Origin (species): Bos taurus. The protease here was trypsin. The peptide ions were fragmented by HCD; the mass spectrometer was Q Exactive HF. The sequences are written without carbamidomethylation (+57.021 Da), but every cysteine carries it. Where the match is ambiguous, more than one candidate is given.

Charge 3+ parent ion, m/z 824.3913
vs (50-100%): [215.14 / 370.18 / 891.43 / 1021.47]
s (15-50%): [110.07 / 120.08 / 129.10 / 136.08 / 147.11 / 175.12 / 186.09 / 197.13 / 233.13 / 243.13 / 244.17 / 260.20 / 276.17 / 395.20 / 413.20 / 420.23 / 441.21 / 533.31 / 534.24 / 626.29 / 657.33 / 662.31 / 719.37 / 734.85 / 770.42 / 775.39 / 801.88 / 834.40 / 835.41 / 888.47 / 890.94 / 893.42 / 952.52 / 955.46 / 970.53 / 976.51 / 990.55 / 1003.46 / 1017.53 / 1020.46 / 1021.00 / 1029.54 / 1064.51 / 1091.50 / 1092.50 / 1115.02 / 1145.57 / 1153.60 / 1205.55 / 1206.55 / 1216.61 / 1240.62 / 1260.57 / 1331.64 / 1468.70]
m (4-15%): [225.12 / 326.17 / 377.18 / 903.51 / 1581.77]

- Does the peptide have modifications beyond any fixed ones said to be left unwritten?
  No modification to report.

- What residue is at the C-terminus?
  R = arginine.

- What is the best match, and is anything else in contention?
  ELTSMEAQLHDAQELLQEETR, probability 99%

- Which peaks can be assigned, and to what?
  H immonium 110.07; y1 175.12; a2 215.14; b2-18 225.12; b2 243.13; y2 276.17; b3-18 326.17; b4-18 413.20; y5 662.31; y12^2 734.85; y6 775.39; y7 888.47; y15^2 890.94; y16^2 955.46; b9 1003.46; y8 1017.53; y17^2 1021.00; y18^2 1064.51; y19^2 1115.02; y9 1145.57; y10 1216.61; y11 1331.64; y12 1468.70; y13 1581.77

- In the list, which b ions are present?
  b2 and b9.

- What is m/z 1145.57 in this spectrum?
  The signal at m/z 1145.57 is annotated y9: the last 9 residues (QELLQEETR), charge 1+.